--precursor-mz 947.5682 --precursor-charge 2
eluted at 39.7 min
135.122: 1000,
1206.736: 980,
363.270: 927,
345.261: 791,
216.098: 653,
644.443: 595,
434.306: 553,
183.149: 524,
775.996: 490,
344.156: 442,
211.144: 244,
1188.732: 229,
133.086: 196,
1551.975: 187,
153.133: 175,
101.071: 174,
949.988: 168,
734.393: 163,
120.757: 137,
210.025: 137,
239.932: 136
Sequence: SQQPLK[Label:13C(6)]PQVHTPIAPIK[Label:13C(6)]
Reliability: 90%
Mods: a heavy SILAC label on K6 and a heavy SILAC label on K17
Molecular formula: C74[13C]12H144N24O23
Calculated mass: 1893.1239 Da
Bond coverage: 7 of 16
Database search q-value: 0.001
From protein: SCY1-like protein 2 (Scyl2, Q8CFE4)
Location: 698-714
Organism: Mus musculus
Order not fixed by the main ion series: S1-Q2, P4-K6, P7-T11, P12-I13, P15-I16
Assignments:
- imm(Q), 101.071
- y1-H2O, 135.122
- y1, 153.133
- int. PL-CO, 183.149
- int. PL, 211.144
- b2, 216.098
- b3, 344.156
- y3-H2O, 345.261
- y3, 363.270
- y4, 434.306
- y6, 644.443
- y14^2, 775.996
- y11, 1206.736

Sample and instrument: The material is from Mus musculus. Sample conditions: material: embryonic stem cells; silac mix: Tet1 FLAG IP (light) vs empty vector IP (heavy). The sample was digested using trypsin. Instrument = LTQ Orbitrap Velos; fragmentation = HCD.